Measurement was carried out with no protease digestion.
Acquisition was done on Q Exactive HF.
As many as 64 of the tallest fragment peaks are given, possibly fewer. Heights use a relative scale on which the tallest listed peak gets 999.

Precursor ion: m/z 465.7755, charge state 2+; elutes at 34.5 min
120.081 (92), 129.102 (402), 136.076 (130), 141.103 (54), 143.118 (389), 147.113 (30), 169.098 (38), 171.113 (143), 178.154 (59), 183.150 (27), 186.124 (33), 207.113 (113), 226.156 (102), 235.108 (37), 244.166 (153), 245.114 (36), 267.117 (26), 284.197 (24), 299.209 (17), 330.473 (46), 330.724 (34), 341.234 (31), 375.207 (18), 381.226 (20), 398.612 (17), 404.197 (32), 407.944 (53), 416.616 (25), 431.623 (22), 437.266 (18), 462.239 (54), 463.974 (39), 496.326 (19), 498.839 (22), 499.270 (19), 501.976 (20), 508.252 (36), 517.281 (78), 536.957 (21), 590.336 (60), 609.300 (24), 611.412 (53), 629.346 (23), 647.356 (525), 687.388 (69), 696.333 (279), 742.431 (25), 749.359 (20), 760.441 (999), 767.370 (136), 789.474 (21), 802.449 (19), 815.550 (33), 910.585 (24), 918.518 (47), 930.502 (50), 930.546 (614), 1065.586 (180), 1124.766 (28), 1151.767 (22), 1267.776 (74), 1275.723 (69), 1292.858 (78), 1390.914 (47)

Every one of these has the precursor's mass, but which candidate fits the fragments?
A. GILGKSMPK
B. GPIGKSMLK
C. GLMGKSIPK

The answer is A, GILGKSMPK. b and y ions matched to peaks: 11 for A, 2 for B and 6 for C.

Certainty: very strong
Annotation: y1 +K at 147.113, y2 +P at 244.166, y3 +M at 375.207, y4 +S at 462.239, y5 +K at 590.336, y6 +G at 647.356, y7 +L at 760.441, y8 2+ +I at 437.266, b2 +GI at 171.113, b3 +L at 284.197, b7 at 687.388, y1-H2O at 129.102, y6-H2O at 629.346, y7-H2O at 742.431, b5-H2O 2+ at 226.156, a2 at 143.118, precursor at 930.546, int GK at 186.124, int LGK at 299.209, int GKSM at 404.197